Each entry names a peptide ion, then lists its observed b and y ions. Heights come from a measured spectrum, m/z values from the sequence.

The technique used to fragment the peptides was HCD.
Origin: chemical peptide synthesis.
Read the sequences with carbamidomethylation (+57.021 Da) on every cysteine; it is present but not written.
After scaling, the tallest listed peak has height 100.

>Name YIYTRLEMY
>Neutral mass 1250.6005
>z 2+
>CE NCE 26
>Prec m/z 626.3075
#, mz, Intensity, assignment
1, 182.081, 13, y1
2, 277.155, 19, b2
3, 313.122, 8, y2
4, 470.250, 3, b7^2
5, 488.234, 1, y7^2
6, 535.771, 2, b8^2
7, 697.367, 3, b5
8, 711.349, 3, y5
9, 810.451, 3, b6
10, 812.397, 13, y6
11, 939.493, 22, b7
12, 975.460, 100, y7
13, 1070.534, 14, b8
14, 1088.544, 7, y8

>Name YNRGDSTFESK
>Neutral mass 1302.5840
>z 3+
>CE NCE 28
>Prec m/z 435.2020
#, mz, Intensity, assignment
1, 147.113, 18, y1
2, 217.611, 2, b3^2
3, 234.145, 66, y2
4, 255.632, 8, y4^2
5, 278.114, 2, b2
6, 303.635, 12, b5^2
7, 306.155, 4, y5^2
8, 347.151, 2, b6^2
9, 363.187, 21, y3
10, 434.215, 4, b3
11, 491.236, 4, b4
12, 510.256, 65, y4
13, 513.746, 14, y9^2
14, 570.768, 100, y10^2
15, 606.263, 32, b5
16, 611.304, 19, y5
17, 693.295, 19, b6
18, 698.336, 12, y6
19, 794.343, 13, b7
20, 813.362, 1, y7
21, 870.384, 1, y8
22, 941.411, 4, b8

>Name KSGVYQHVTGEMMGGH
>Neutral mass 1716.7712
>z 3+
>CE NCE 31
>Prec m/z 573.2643
#, mz, Intensity, assignment
1, 156.077, 84, y1
2, 213.098, 19, y2
3, 216.134, 6, b2
4, 270.120, 34, y3
5, 332.177, 2, b6^2
6, 372.224, 4, b4
7, 400.706, 81, b7^2
8, 401.160, 21, y4
9, 450.240, 25, b8^2
10, 500.764, 14, b9^2
11, 528.224, 17, y10^2
12, 529.275, 5, b10^2
13, 532.201, 19, y5
14, 592.253, 2, y11^2
15, 593.796, 16, b11^2
16, 659.316, 7, b12^2
17, 661.243, 7, y6
18, 663.346, 32, b6
19, 673.784, 13, y12^2
20, 718.265, 34, y7
21, 724.837, 3, b13^2
22, 751.829, 20, y14^2
23, 753.347, 4, b14^2
24, 781.858, 5, b15^2
25, 795.345, 62, y15^2
26, 800.405, 34, b7
27, 819.312, 100, y8
28, 899.473, 3, b8
29, 918.381, 26, y9
30, 1055.440, 13, y10
31, 1183.498, 2, y11

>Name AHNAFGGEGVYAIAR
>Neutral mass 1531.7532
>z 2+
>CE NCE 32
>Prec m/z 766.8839
#, mz, Intensity, assignment
1, 175.119, 10, y1
2, 209.103, 100, b2
3, 246.156, 5, y2
4, 323.146, 40, b3
5, 359.240, 2, y3
6, 394.183, 29, b4
7, 430.277, 4, y4
8, 541.252, 9, b5
9, 593.341, 8, y5
10, 598.273, 3, b6
11, 655.295, 2, b7
12, 692.409, 2, y6
13, 731.365, 16, y14^2
14, 749.430, 18, y7
15, 784.337, 2, b8
16, 841.359, 2, b9
17, 878.473, 5, y8
18, 935.495, 16, y9
19, 940.427, 3, b10
20, 992.516, 64, y10
21, 1139.584, 56, y11
22, 1174.528, 2, b12
23, 1210.621, 41, y12
24, 1324.664, 80, y13

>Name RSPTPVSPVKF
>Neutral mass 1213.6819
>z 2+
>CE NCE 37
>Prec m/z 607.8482
#, mz, Intensity, assignment
1, 166.086, 14, y1
2, 244.140, 5, b2
3, 270.150, 7, b5^2
4, 294.181, 79, y2
5, 319.685, 4, b6^2
6, 363.201, 14, b7^2
7, 393.250, 3, y3
8, 411.727, 6, b8^2
9, 442.241, 44, b4
10, 490.302, 9, y4
11, 539.294, 2, b5
12, 577.334, 5, y5
13, 638.362, 32, b6
14, 725.394, 100, b7
15, 773.456, 3, y7
16, 822.447, 10, b8
17, 921.515, 67, b9
18, 1049.610, 2, b10

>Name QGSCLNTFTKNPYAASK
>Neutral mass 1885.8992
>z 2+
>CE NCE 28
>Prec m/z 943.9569
#, mz, Intensity, assignment
1, 147.113, 9, y1
2, 234.145, 55, y2
3, 305.182, 64, y3
4, 376.219, 55, y4
5, 433.150, 9, b4
6, 636.335, 100, y6
7, 660.277, 9, b6
8, 750.378, 64, y7
9, 807.901, 9, y14^2
10, 827.388, 27, b15^2
11, 851.417, 9, y15^2
12, 878.473, 27, y8
13, 879.928, 36, y16^2
14, 979.521, 64, y9
15, 1126.589, 55, y10
16, 1137.536, 27, b10
17, 1227.637, 36, y11
18, 1251.579, 18, b11
19, 1341.680, 55, y12

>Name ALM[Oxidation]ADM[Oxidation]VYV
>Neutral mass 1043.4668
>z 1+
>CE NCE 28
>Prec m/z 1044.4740
#, mz, Intensity, assignment
1, 185.128, 5, b2
2, 281.150, 8, y2
3, 332.164, 42, b3
4, 403.201, 15, b4
5, 518.228, 49, b5
6, 527.253, 7, y4
7, 665.263, 100, b6
8, 764.332, 95, b7
9, 860.353, 4, y7
10, 927.395, 28, b8

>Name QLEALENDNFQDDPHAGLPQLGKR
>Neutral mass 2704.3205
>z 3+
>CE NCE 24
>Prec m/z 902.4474
#, mz, Intensity, assignment
1, 175.119, 10, y1
2, 242.150, 34, b2
3, 349.719, 3, y6^2
4, 371.193, 24, b3
5, 442.230, 10, b4
6, 473.319, 3, y4
7, 538.820, 7, y10^2
8, 555.314, 10, b5
9, 587.346, 97, y11^2
10, 644.860, 14, y12^2
11, 684.356, 7, b6
12, 698.431, 17, y6
13, 702.373, 7, y13^2
14, 766.402, 7, y14^2
15, 798.399, 3, b7
16, 839.937, 7, y15^2
17, 868.536, 7, y8
18, 939.573, 7, y9
19, 954.472, 24, y17^2
20, 1011.493, 72, y18^2
21, 1076.014, 100, y19^2
22, 1132.556, 48, y20^2
23, 1168.075, 45, y21^2
24, 1173.685, 34, y11
25, 1232.596, 55, y22^2
26, 1532.650, 7, b13

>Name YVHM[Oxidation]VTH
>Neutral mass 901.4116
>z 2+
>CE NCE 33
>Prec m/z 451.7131
#, mz, Intensity, assignment
1, 156.077, 100, y1
2, 257.124, 11, y2
3, 320.647, 40, y5^2
4, 356.193, 8, y3
5, 370.181, 10, y6^2
6, 400.198, 10, b3
7, 503.228, 12, y4
8, 547.233, 6, b4
9, 640.287, 13, y5

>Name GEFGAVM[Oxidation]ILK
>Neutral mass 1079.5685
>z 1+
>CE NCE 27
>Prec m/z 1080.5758
#, mz, Intensity, assignment
1, 260.197, 4, y2
2, 373.281, 15, y3
3, 391.161, 4, b4
4, 462.198, 19, b5
5, 520.316, 84, y4
6, 561.267, 39, b6
7, 619.385, 33, y5
8, 690.422, 10, y6
9, 708.302, 69, b7
10, 747.443, 20, y7
11, 821.386, 100, b8
12, 894.512, 53, y8
13, 934.470, 65, b9

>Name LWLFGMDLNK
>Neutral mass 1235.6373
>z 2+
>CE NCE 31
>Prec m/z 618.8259
#, mz, Intensity, assignment
1, 147.113, 4, y1
2, 261.156, 15, y2
3, 300.171, 100, b2
4, 374.240, 11, y3
5, 413.255, 14, b3
6, 489.267, 6, y4
7, 562.284, 2, y9^2
8, 620.307, 4, y5
9, 677.329, 40, y6
10, 824.397, 74, y7
11, 937.481, 99, y8
12, 1123.560, 9, y9